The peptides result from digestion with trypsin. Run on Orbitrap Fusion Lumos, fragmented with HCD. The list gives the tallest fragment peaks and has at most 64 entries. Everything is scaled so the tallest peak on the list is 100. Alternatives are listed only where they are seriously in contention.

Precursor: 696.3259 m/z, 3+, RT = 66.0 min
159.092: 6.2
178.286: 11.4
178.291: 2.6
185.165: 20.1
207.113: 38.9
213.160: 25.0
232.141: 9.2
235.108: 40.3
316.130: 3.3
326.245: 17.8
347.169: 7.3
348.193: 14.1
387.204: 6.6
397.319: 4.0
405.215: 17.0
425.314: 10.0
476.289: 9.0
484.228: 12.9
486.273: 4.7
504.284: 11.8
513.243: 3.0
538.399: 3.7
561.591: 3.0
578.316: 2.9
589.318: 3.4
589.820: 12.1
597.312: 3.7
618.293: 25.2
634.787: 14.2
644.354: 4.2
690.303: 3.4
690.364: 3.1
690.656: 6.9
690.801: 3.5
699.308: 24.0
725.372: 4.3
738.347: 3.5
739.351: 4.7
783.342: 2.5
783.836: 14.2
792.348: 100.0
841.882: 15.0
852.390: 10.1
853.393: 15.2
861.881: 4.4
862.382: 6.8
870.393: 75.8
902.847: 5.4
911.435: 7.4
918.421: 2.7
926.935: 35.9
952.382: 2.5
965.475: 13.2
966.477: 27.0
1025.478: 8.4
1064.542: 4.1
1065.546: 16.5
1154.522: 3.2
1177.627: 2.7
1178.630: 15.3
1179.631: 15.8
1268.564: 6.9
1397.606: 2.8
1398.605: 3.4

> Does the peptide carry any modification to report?
Modifications to report: none.

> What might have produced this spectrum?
{"SFLGVWENENGEQIHDGR": "confident"}

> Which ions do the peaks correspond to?
159.09 immonium W, 207.11 a2, 232.14 y2, 235.11 b2, 316.13 WE internal, 347.17 y3, 348.19 b3, 387.20 b4-H2O, 405.22 b4, 476.29 a5, 484.23 y4, 486.27 b5-H2O, 504.28 b5, 513.24 y9++, 597.31 y5, 618.29 y16+++, 634.79 y11++, 690.30 y12-H2O++, 690.36 b6, 690.66 precursor-NH3+++, 690.80 y12-NH3++, 699.31 y12++, 725.37 y6, 783.34 y13-H2O++, 783.84 y13-NH3++, 792.35 y13++, 841.88 y14++, 870.39 y15++, 911.44 y8, 918.42 y16-NH3++, 926.94 y16++, 1025.48 y9, 1154.52 y10, 1268.56 y11, 1397.61 y12, 1398.61 y12 isotope